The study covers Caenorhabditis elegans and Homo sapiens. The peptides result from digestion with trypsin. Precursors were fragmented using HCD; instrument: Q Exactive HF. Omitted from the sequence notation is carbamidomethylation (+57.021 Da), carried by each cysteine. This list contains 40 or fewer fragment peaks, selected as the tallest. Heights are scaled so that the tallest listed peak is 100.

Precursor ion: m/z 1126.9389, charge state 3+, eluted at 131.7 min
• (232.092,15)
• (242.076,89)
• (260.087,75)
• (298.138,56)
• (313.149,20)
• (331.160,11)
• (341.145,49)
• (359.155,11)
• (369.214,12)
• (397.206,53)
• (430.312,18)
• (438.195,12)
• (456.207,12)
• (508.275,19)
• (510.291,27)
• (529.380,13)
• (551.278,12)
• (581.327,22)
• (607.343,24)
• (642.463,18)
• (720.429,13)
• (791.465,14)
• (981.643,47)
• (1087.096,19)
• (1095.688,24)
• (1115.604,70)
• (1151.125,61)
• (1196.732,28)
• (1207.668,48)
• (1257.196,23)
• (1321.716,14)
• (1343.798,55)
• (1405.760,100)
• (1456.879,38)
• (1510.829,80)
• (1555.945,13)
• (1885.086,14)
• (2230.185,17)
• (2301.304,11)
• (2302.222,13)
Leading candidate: DGSVPLPAEVLAGGCAGGSQVIFTNPLEIVK[Methyl]IR
Conf.: fairly high, 85%
PTMs: methylation on K31
Molecular formula: C150H248N40O46S
Intensity explained: 96%
Bond coverage: 20 of 32
Protein: Electrogenic aspartate/glutamate antiporter SLC25A12, mitochondrial (SLC25A12, O75746)
Residues: 421-453
Organism: Homo sapiens
Order taken from the database: D1-S3, P7-A8, G14-A16, G17-Q20, P26-E28, K31-R33
Annotation:
232.092 → a3
242.076 → b3-H2O
260.087 → b3
298.138 → PAE internal
313.149 → TNP internal
331.160 → a4
341.145 → b4-H2O
359.155 → b4
397.206 → PAEV internal
430.312 → y3
438.195 → b5-H2O
456.207 → b5
508.275 → PLPAE internal
510.291 → PAEVL internal
529.380 → y4
551.278 → b6-H2O
581.327 → PAEVLA internal
607.343 → PLPAEV internal
642.463 → y5
720.429 → y12-NH3++
981.643 → y8
1087.096 → y20++
1095.688 → y9
1115.604 → y21++
1151.125 → y22++
1196.732 → y10
1207.668 → y23++
1257.196 → y24++
1321.716 → y25++
1343.798 → y11
1405.760 → y27++
1456.879 → y12
1510.829 → y29++
1555.945 → y13
1885.086 → y17
2230.185 → y21